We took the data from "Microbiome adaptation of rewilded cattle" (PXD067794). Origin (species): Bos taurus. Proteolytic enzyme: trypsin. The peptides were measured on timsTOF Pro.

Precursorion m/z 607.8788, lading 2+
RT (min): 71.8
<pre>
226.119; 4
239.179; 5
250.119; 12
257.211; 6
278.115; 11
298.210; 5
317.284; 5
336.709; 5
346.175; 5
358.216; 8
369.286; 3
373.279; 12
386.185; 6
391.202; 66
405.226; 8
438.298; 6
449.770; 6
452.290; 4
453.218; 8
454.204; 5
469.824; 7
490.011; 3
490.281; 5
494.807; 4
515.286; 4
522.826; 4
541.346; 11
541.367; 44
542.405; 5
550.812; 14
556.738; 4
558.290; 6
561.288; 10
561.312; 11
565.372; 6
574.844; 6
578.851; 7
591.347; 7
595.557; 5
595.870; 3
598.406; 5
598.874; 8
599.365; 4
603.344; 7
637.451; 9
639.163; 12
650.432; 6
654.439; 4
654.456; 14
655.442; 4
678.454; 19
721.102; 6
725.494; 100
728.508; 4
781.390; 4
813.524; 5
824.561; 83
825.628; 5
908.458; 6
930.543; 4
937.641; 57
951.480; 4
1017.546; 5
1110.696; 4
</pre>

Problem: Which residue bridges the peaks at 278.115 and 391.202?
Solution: The gap amounts to 113.087; the matching residue is leucine or isoleucine (L/I) at residue mass 113.084.

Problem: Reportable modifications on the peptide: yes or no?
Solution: No, none.

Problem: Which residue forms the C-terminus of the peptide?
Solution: Lysine (K).

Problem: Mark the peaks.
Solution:
  373.279 y3 +LLK
  541.367 y5 +PA
  654.456 y6 +L
  725.494 y7 +A
  824.561 y8 +V
  937.641 y9 +L
  278.115 b2 +NY
  391.202 b3 +L
  561.312 b5 +VA
  250.119 a2
  598.874 parent-H2O++
  599.365 parent-NH3++

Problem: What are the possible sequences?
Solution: NYLVALPALLK
Est. probability: 0.99

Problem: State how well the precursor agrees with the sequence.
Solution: By calculation the m/z is 607.8790, which means an error of -0.3 ppm.

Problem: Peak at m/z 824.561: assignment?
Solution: The signal at m/z 824.561 is annotated y8: the last 8 residues (VALPALLK), charge 1+.

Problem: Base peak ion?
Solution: The ion observed at m/z 725.494 is y7. It represents the last 7 residues (ALPALLK), charge 1+.

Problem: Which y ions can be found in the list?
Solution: y3, y5, y6, y7, y8 and y9.